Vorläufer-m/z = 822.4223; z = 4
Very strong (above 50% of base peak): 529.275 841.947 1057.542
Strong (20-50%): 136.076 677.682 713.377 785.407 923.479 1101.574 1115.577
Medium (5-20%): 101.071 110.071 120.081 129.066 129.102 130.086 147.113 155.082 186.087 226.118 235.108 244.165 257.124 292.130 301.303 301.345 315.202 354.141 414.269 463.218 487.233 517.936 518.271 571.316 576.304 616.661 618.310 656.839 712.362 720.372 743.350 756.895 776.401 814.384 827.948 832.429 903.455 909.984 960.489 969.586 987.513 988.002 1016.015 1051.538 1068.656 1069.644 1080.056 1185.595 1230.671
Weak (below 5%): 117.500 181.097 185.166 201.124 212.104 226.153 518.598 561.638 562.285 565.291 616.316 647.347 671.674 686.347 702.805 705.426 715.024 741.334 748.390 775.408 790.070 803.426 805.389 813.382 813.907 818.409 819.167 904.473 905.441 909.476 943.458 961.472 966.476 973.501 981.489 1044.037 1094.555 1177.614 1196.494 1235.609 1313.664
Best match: REELERVCSPIISGLYQGAGAPGAGGFGAQAPK (near certain, 99%)
Modified residues: none
Monoisotopic mass: 3285.6564 Da
Error: +1.1 ppm
Explained intensity: 70%
Cleavages seen: 19 of 32
Matched peaks:
ion	m/z
imm(Q)	101.071
imm(F)	120.081
internal-GA	129.066
y1-H2O	129.102
y1-NH3	130.086
imm(Y)	136.076
y1	147.113
internal-PG	155.082
internal-QG	186.087
internal-IS	201.124
internal-GAP	226.118
y2-H2O	226.153
y2	244.165
internal-QGA	257.124
internal-YQ	292.130
y3	315.202
internal-PGAGGF	487.233
y12 2+	529.275
b15 3+	561.638
y6	571.316
b11 2+	656.839
b18 3+	677.682
b12 2+	713.377
b20 3+	720.372
b13-NH3 2+	748.390
b13 2+	756.895
y8	775.408
b22 3+	776.401
b14 2+	785.407
y9	832.429
b15 2+	841.947
y10	903.455
b16 2+	923.479
y11-NH3	943.458
y11	960.489
b17 2+	987.513
y22 2+	988.002
b18 2+	1016.015
b19 2+	1051.538
y12	1057.542
b20 2+	1080.056
b21 2+	1115.577
y14	1185.595
y16	1313.664

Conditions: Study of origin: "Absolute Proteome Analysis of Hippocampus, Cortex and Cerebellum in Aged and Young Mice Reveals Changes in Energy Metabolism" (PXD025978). Source organism: Mus musculus. Sample conditions: strain: C57BL/10J; extract: SDS lysate, MED FASP LysC and trypsin digest. The digest was prepared with trypsin. Fragment spectra were generated by HCD and measured on Q Exactive HF.